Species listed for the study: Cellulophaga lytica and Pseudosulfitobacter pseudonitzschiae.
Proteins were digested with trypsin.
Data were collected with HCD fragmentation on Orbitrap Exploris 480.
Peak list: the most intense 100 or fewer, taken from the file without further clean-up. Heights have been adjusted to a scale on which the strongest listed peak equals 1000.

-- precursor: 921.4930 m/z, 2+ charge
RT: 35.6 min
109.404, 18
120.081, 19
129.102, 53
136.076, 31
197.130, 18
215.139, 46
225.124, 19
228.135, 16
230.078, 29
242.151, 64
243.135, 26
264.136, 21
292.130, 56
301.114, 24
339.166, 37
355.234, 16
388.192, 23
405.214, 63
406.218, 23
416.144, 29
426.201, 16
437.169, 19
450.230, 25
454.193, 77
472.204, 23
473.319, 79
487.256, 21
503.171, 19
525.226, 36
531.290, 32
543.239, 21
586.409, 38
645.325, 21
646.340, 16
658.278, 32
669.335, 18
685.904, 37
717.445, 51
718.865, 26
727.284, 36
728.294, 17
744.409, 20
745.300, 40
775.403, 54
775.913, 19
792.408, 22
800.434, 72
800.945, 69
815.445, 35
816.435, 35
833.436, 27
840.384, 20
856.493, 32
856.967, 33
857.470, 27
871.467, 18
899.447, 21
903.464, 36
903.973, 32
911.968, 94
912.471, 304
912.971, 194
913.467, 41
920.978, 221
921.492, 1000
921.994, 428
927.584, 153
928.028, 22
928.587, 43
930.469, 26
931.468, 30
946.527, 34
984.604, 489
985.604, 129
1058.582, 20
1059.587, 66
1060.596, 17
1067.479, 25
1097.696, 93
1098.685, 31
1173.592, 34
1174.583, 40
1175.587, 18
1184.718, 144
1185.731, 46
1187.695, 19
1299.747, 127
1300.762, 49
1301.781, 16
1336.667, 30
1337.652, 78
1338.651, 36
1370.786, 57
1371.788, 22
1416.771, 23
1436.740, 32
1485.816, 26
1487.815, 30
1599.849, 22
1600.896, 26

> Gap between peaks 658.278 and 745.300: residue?
Delta = 87.022; match: serine (S) (residue mass 87.032).

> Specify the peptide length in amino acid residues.
The peptide has 17 residues.

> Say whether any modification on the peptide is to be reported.
No, none to report.

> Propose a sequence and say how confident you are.
ELNDADSIGPIMLGLRK
Posterior probability: 0.99
Next best: none found

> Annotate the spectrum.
[(473.319, "y4"), (586.409, "y5"), (717.445, "y6"), (927.584, "y8"), (984.604, "y9"), (1097.696, "y10"), (1184.718, "y11"), (1299.747, "y12"), (1370.786, "y13"), (685.904, "y13++"), (1485.816, "y14"), (1599.849, "y15"), (800.434, "y15++"), (856.967, "y16++"), (243.135, "b2"), (472.204, "b4"), (543.239, "b5"), (658.278, "b6"), (745.300, "b7"), (129.102, "y1-H2O"), (225.124, "b2-H2O"), (339.166, "b3-H2O"), (454.193, "b4-H2O"), (525.226, "b5-H2O"), (727.284, "b7-H2O"), (840.384, "b8-H2O"), (215.139, "a2"), (921.492, "p++"), (228.135, "LN internal"), (230.078, "ND internal"), (301.114, "NDA internal"), (416.144, "NDAD internal"), (728.294, "b7-H2O 13C"), (857.470, "y16++ 13C"), (921.994, "p++ 13C"), (928.587, "y8 13C"), (985.604, "y9 13C"), (1185.731, "y11 13C"), (1371.788, "y13 13C")]

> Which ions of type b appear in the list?
b2, b4, b5, b6 and b7.